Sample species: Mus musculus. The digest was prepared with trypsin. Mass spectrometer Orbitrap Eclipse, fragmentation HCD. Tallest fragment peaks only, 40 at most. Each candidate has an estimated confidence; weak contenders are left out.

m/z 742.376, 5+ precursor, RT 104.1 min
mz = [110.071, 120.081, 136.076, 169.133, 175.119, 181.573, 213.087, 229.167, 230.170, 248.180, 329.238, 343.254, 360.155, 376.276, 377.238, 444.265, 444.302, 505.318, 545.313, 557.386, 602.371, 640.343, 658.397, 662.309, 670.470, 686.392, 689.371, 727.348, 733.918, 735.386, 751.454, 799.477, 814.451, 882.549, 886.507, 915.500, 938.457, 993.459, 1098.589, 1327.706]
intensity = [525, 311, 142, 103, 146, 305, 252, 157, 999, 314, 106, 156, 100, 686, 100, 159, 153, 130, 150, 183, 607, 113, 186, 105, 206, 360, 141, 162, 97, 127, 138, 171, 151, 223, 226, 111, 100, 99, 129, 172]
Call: (tmt)-VDLEISPDFLAVPVGGHENSHC(cam)IC(cam)GNERK(tmt)
Posterior probability: 0.90
Other candidates: none
Monoisotopic mass: 3706.8601 Da; Intensity explained: 47%; Cleavages seen: 8 of 28; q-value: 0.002; Source protein: Pregnancy zone protein (Pzp, Q61838); Protein positions: 838-866; Protein's organism: Mus musculus; Precursor neutral mass: 3706.844 Da
Peak labels: 376.276 is y1; 727.348 is y17^3; 329.238 is b1; 444.265 is b2; 686.392 is b4; 799.477 is b5; 886.507 is b6; 1098.589 is b8; 658.397 is a4; 360.155 is int PDF; 110.071 is imm. H; 120.081 is imm. F; 230.170 is cleaved tag